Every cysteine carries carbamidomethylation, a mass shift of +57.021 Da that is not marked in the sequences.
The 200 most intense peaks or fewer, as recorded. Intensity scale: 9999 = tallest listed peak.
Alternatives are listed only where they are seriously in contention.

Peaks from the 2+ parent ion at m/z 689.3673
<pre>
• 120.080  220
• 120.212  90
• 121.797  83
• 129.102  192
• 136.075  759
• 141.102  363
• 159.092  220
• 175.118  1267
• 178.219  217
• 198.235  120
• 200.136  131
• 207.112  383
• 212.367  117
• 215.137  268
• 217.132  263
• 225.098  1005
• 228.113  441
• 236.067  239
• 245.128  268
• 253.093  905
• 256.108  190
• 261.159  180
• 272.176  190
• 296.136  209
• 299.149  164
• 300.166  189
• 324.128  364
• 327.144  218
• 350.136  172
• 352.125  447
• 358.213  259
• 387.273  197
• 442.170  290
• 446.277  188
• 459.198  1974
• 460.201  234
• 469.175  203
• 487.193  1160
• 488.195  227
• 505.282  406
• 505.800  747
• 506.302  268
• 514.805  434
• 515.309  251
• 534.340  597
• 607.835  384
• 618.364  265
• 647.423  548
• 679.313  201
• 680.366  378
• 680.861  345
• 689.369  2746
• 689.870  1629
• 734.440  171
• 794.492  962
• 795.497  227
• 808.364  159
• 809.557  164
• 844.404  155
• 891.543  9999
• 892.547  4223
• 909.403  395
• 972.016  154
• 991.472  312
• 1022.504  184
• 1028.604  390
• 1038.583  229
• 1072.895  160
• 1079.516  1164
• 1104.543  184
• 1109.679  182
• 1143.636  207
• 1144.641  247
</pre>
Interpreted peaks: y1 (175.118) | y3 (387.273) | y4 (534.340) | y5 (647.423) | y6 (794.492) | y7 (891.543) | y7++ (446.277) | y8 (1028.604) | y8++ (514.805) | y9 (1143.636) | y10++ (607.835) | b3 (350.136) | b4 (487.193) | b7 (844.404) | b8 (991.472) | b9 (1104.543) | b4-H2O (469.175) | a2 (207.112) | a4 (459.198) | precursor-H2O++ (680.366) | precursor++ (689.369) | int PF-CO (217.132) | int DH-CO (225.098) | int PF (245.128) | int DH (253.093) | int FI (261.159) | int ADH (324.128) | int PFI (358.213) | int PFIF (505.282) | int PFIFL (618.364) | imm(F) (120.080) | imm(Y) (136.075) | a4 13C (460.201) | b4 13C (488.195) | y8++ 13C (515.309) | precursor-H2O++ 13C (680.861) | precursor++ 13C (689.870) | y6 13C (795.497) | y7 13C (892.547) | y9 13C (1144.641)
Call: YADHPFIFLVR
Confidence: confident
PTMs: none
Calculated mass: 1376.7241 Da
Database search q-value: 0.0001
Neutral mass: 1376.720 Da
Peptide ends: one end was not made by the enzyme
Stretches of unproven order: none

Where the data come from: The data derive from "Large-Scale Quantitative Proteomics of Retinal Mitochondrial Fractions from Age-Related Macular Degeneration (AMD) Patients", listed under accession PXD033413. Sample origin: Homo sapiens. Sample conditions: material: retinal pigment epithelium, organelle-enriched fraction; clinical group: no AMD (Minnesota Grading System stage 1). Cleavage enzyme: trypsin. Measurements were performed with Orbitrap Fusion Lumos as the instrument.